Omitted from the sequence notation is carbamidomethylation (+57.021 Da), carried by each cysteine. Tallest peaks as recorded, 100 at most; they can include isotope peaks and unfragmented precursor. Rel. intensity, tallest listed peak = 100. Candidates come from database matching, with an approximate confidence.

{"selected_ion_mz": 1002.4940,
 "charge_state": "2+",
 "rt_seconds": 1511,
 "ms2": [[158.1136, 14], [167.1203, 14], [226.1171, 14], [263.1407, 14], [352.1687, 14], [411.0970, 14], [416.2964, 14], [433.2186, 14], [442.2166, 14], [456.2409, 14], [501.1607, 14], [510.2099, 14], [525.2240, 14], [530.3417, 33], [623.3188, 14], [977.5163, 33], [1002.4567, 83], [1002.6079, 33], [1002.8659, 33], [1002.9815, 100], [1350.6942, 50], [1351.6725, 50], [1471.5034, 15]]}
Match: VDNPDIPFEFNADNLKR (confidence 90%)
Mods: none; Molecular formula: C89H134N24O29; Calculated monoisotopic mass: 2002.9749 Da; Error: -0.7 ppm; Matched intensity: 21%; Cleavages seen: 4 of 16; Precursor neutral mass: 2002.973 Da; Stretches of unproven order: V1-I6, P7-E9, F10-D13, L15-R17
Peak identities:
y3 416.2964
y4 530.3417
y8 977.5163
y11 1350.6942

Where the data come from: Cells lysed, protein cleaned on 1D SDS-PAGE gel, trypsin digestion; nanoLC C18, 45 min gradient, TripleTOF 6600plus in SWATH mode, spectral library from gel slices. Sample details: organism: Schwanniomyces etchellsii; strain: CECT 11406; material: yeast cells. The protein sample was treated with trypsin for digestion. Spectra were acquired on TripleTOF 6600+.